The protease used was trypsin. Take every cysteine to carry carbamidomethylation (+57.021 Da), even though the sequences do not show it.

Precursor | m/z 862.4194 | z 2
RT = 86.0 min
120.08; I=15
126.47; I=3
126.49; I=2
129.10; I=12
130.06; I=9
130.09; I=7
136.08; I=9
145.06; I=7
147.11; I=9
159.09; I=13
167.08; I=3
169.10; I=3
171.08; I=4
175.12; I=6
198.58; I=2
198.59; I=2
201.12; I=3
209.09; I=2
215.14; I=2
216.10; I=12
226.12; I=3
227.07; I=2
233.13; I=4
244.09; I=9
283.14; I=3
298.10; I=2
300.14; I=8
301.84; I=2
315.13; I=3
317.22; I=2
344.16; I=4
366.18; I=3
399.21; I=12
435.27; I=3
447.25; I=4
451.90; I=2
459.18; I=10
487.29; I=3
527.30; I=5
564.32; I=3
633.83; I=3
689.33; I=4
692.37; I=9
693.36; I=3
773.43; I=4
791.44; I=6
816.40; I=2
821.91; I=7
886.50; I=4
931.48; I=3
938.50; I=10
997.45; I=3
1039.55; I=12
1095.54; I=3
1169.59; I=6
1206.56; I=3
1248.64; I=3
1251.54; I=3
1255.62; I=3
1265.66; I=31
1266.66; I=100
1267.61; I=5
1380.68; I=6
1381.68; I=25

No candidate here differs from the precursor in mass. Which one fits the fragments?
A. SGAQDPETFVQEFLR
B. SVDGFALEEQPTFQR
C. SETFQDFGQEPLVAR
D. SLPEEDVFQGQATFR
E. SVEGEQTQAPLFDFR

A, SGAQDPETFVQEFLR.

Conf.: high, 99%
Peaks accounted for:
imm(F): 120.08
b_2: 145.06
y_1: 175.12
b_3: 216.10
int(AQD): 315.13
b_4: 344.16
y_3: 435.27
b_5: 459.18
y_4: 564.32
y_5: 692.37
y_6-H2O: 773.43
y_6: 791.44
y_7: 938.50
y_8: 1039.55
y_10-NH3: 1248.64
y_10: 1265.66
y_11: 1380.68